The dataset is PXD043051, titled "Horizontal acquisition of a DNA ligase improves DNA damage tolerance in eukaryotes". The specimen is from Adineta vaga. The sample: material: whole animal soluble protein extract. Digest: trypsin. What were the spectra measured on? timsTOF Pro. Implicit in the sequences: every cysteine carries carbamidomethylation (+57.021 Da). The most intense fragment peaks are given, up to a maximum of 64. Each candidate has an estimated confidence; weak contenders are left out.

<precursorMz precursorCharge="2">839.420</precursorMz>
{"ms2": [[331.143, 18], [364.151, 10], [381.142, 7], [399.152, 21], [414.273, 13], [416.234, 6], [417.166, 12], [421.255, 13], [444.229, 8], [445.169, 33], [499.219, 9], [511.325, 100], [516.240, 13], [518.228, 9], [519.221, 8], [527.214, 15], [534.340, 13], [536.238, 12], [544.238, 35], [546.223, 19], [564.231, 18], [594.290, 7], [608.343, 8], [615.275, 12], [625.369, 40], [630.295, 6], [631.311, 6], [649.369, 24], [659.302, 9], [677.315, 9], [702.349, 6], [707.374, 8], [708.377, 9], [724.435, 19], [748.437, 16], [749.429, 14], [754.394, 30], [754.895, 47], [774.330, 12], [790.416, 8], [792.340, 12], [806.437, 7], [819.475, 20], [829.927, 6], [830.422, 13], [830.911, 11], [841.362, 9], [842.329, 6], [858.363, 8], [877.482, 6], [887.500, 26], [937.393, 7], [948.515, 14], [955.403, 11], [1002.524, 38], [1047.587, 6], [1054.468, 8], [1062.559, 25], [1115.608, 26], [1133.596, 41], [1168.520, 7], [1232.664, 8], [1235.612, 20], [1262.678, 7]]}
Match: EATNFLDYVNPPIGK [0.90]
Molecular formula: C77H116N18O24 | Matched intensity: 36% | Backbone bonds with an ion: 8 of 14
Peak annotations:
y4 414.273
y5 511.325
y6 625.369
y7 724.435
y8 887.500
y9 1002.524
y10 1115.608
y11 1262.678
y6-NH3 608.343
b4-NH3 399.152
b5-NH3 546.223
b6-NH3 659.302
b7-NH3 774.330
b8-NH3 937.393
precursor-H2O++ 830.422
precursor-NH3++ 830.911